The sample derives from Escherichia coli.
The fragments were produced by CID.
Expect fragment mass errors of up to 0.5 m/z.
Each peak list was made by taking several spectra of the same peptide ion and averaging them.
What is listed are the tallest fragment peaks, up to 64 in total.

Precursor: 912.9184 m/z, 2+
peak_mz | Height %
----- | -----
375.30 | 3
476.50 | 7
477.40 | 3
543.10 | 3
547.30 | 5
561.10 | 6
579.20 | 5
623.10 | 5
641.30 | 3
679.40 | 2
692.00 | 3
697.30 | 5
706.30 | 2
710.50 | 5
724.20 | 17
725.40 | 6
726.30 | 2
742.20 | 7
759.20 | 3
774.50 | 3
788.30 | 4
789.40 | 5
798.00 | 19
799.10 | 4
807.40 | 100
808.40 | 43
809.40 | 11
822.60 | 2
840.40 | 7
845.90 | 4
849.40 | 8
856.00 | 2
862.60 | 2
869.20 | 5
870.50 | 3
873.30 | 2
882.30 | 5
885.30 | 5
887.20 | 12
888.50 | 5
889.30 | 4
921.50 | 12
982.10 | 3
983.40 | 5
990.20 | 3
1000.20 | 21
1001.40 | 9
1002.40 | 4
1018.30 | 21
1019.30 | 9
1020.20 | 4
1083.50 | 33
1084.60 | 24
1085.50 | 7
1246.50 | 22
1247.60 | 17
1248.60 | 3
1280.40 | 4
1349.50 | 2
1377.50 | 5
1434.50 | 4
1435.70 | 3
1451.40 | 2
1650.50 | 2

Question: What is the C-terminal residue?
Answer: R, that is, arginine.

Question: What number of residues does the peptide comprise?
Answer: 15 residues in total.

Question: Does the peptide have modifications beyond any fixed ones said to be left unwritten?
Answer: The answer is yes: carbamidomethylation on C3.

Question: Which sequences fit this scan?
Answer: TEC[Carbamidomethyl]GMYYLPYATSLR
Assignment confidence: 0.99
Could also be: none in contention

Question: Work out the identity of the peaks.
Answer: 375.30 -> y3, 547.30 -> y5, 561.10 -> b5-H2O, 579.20 -> b5, 724.20 -> b6-H2O, 742.20 -> b6, 789.40 -> y7-H2O, 798.00 -> y13^2, 807.40 -> y7, 808.40 -> y7 13C, 887.20 -> b7-H2O, 1000.20 -> b8-H2O, 1018.30 -> b8, 1019.30 -> b8 13C, 1083.50 -> y9, 1084.60 -> y9 13C, 1246.50 -> y10, 1247.60 -> y10 13C, 1349.50 -> b11

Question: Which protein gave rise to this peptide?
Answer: Glutamate--cysteine ligase (gshA, P0A6W9), residues 221 to 235.

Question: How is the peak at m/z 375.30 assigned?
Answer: The signal at m/z 375.30 corresponds to y3, namely the last 3 residues (SLR), charge 1+.

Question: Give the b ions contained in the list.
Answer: b5, b6, b8 and b11.

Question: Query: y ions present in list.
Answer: y3, y5, y7, y9, y10 and y13.